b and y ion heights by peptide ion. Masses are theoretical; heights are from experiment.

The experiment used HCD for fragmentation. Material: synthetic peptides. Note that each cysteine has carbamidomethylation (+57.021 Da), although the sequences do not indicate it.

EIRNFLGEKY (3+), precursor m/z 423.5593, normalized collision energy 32
182.081	0.061 "y_1"
248.624	0.037 "y_4²⁺"
305.166	0.024 "y_5²⁺"
310.176	1.000 "y_2"
330.677	0.037 "b_5²⁺"
399.235	0.073 "b_3"
439.219	0.061 "y_3"
496.240	0.866 "y_4"
513.278	0.342 "b_4"
513.772	0.037 "y_8²⁺"
609.324	0.098 "y_5"
660.346	0.415 "b_5"
830.452	0.024 "b_7"

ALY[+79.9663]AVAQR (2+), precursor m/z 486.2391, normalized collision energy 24
175.119	0.070 "y_1"
185.128	0.280 "b_2"
303.178	0.080 "y_2"
374.215	0.370 "y_3"
394.179	0.010 "y_6²⁺"
428.158	0.290 "b_3"
450.721	0.480 "y_7²⁺"
473.283	0.190 "y_4"
499.195	0.220 "b_4"
544.320	0.340 "y_5"
598.264	0.090 "b_5"
669.301	0.030 "b_6"
787.350	1.000 "y_6"
797.359	0.020 "b_7"
900.434	0.020 "y_7"

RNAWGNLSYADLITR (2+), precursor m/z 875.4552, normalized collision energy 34
175.119	0.310 "y_1"
271.151	0.040 "b_2"
276.167	0.080 "y_2"
342.188	0.050 "b_3"
389.251	0.040 "y_3"
502.335	1.000 "y_4"
528.268	0.040 "b_4"
567.278	0.020 "b_10²⁺"
585.289	0.040 "b_5"
617.362	0.030 "y_5"
624.791	0.070 "b_11²⁺"
681.333	0.020 "b_12²⁺"
688.399	0.010 "y_6"
699.332	0.040 "b_6"
812.416	0.080 "b_7"
851.462	0.040 "y_7"
899.448	0.090 "b_8"
938.494	0.080 "y_8"
1051.578	0.060 "y_9"
1062.512	0.050 "b_9"
1133.549	0.050 "b_10"
1165.621	0.010 "y_10"
1222.643	0.100 "y_11"
1248.576	0.840 "b_11"
1361.660	0.110 "b_12"
1408.722	0.050 "y_12"
1474.744	0.050 "b_13"
1479.759	0.060 "y_13"
1575.791	0.040 "b_14"
1593.802	0.070 "y_14"

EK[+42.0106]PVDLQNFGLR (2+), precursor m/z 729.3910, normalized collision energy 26
175.119	0.020 "y_1"
300.155	0.330 "b_2"
345.224	0.040 "y_3"
492.293	0.020 "y_4"
496.277	0.010 "b_4"
579.817	0.780 "y_10²⁺"
606.336	0.060 "y_5"
664.870	0.040 "y_11²⁺"
734.394	0.090 "y_6"
847.478	0.100 "y_7"
962.505	0.210 "y_8"
1061.574	0.040 "y_9"
1158.627	1.000 "y_10"

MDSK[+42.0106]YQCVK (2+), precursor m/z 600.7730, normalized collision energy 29
147.113	0.370 "y_1"
246.181	0.070 "y_2"
247.075	0.470 "b_2"
334.107	0.050 "b_3"
406.212	0.330 "y_3"
434.223	0.070 "y_6²⁺"
477.739	0.190 "y_7²⁺"
534.270	0.360 "y_4"
697.334	1.000 "y_5"
867.439	0.210 "y_6"
954.471	0.640 "y_7"
1069.498	0.580 "y_8"

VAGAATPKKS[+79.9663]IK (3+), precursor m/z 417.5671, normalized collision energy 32
147.113	0.730 "y_1"
171.113	1.000 "b_2"
228.134	0.130 "b_3"
260.197	0.840 "y_2"
390.723	0.210 "y_6²⁺"
427.195	0.080 "y_3"
441.246	0.190 "y_7²⁺"
476.765	0.090 "y_8²⁺"
512.284	0.070 "y_9²⁺"
540.794	0.490 "y_10²⁺"
552.794	0.060 "b_11²⁺"
555.290	0.100 "y_4"
576.313	0.500 "y_11²⁺"
780.438	1.000 "y_6"
881.486	0.180 "y_7"
952.523	0.110 "y_8"
1023.560	0.060 "y_9"

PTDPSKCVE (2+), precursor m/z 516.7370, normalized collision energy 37
148.060	0.280 "y_1"
199.108	0.470 "b_2"
247.129	0.130 "y_2"
314.135	0.610 "b_3"
393.676	0.110 "b_7²⁺"
407.159	0.190 "y_3"
535.254	0.420 "y_4"
626.314	0.170 "b_6"
719.339	1.000 "y_6"
834.366	0.190 "y_7"
935.414	0.210 "y_8"